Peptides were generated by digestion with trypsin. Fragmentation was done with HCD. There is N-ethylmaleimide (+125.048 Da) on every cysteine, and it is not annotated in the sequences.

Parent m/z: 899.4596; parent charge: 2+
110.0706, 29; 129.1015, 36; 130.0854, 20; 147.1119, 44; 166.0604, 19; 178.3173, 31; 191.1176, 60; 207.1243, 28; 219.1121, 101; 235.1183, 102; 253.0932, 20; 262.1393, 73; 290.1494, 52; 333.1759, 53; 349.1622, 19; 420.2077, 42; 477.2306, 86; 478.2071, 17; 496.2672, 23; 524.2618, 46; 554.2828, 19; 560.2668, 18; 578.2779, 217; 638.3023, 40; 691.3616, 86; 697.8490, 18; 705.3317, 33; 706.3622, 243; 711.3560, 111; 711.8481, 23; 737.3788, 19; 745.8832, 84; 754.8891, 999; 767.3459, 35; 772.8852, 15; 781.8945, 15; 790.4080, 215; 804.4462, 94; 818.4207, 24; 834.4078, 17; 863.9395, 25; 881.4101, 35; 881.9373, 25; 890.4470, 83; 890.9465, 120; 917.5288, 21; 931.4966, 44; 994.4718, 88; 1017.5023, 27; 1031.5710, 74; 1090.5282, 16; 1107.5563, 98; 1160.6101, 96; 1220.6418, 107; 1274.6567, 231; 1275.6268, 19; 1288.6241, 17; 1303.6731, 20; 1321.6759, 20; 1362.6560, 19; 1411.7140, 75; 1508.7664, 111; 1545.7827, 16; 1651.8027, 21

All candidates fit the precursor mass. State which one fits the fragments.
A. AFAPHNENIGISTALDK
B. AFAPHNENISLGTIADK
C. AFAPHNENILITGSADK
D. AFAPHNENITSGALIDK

It's C: AFAPHNENILITGSADK. Count of matched b and y ions: 20 for A, 21 for B, 29 for C and 20 for D.

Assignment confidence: 0.99
Marked peaks:
mz,ion
110.0706,immonium H
129.1015,y_1-H2O
130.0854,y_1-NH3
147.1119,y_1
191.1176,a_2
207.1243,int. PH-CO
219.1121,b_2
235.1183,int. PH
262.1393,y_2
290.1494,b_3
333.1759,y_3
349.1622,int. PHN
420.2077,y_4
477.2306,y_5
478.2071,int. PHNE
496.2672,a_5
524.2618,b_5
554.2828,b_10 2+
560.2668,y_6-H2O
578.2779,y_6
638.3023,b_6
691.3616,y_7
697.8490,y_13-NH3 2+
705.3317,int. PHNENI
706.3622,y_13 2+
745.8832,y_14-H2O 2+
754.8891,y_14 2+
767.3459,b_7
781.8945,y_15-NH3 2+
790.4080,y_15 2+
804.4462,y_8
863.9395,y_16 2+
890.4470,parent-H2O 2+
890.9465,parent-NH3 2+
917.5288,y_9
994.4718,b_9
1031.5710,y_10
1090.5282,b_10-NH3
1107.5563,b_10
1160.6101,y_11
1220.6418,b_11
1274.6567,y_12
1303.6731,b_12-H2O
1321.6759,b_12
1411.7140,y_13
1508.7664,y_14
1651.8027,b_16